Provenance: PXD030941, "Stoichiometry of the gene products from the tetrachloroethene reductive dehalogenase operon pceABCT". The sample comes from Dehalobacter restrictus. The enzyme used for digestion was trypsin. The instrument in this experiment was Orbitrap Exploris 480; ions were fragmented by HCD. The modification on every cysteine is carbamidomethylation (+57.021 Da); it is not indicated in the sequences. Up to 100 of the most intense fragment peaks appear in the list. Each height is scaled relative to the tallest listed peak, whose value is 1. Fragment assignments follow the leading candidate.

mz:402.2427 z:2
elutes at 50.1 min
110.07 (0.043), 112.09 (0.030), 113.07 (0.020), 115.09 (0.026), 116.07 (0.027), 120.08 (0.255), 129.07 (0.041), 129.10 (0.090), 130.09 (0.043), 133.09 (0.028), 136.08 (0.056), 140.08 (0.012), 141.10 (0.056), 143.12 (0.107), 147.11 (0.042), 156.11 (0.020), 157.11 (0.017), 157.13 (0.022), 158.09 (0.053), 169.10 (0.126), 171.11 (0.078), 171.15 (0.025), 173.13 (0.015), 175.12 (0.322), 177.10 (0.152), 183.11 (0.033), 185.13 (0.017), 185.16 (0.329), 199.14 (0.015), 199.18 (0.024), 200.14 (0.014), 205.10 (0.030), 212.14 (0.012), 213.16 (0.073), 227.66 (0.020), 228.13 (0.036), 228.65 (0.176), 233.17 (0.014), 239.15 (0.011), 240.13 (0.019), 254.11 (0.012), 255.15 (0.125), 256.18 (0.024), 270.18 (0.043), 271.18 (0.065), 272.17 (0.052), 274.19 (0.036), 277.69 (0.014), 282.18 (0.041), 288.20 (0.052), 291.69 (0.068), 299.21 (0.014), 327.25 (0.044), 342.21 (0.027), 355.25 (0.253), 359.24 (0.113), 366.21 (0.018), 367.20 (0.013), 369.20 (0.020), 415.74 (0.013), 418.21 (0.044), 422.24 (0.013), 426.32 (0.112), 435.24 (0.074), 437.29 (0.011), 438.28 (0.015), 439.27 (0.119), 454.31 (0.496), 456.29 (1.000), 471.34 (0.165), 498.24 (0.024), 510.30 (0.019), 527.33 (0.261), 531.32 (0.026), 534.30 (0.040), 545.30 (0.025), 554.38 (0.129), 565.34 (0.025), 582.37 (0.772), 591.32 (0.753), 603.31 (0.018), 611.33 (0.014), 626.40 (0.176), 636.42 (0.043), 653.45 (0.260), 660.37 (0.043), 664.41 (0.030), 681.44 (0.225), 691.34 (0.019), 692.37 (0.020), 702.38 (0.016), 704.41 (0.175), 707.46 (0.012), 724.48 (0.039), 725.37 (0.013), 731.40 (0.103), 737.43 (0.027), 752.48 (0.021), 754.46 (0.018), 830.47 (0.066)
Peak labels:
- 175.12: y1
- 272.17: y2
- 435.24: y3
- 534.30: y4
- 591.32: y5
- 704.41: y6
- 213.16: b2
- 270.18: b3
- 157.11: y1-18
- 158.09: y1-17
- 255.15: y2-17
- 418.21: y3-17
- 185.16: a2
- 112.09: Imm-R-17
- 136.08: Imm-Y
Possible identities:
#1 VLGVYPR | 99%
Mods: none
Formula: C38H62N10O9
Precursor mass error: +0.9 ppm
Cleavages seen: 6 of 6
Protein match: Transcription termination/antitermination protein NusA (nusA, A0A857DFZ6)
Position in protein: 292-298
Species: Dehalobacter restrictus
Measured neutral mass: 802.471 Da
Stretches of unproven order: none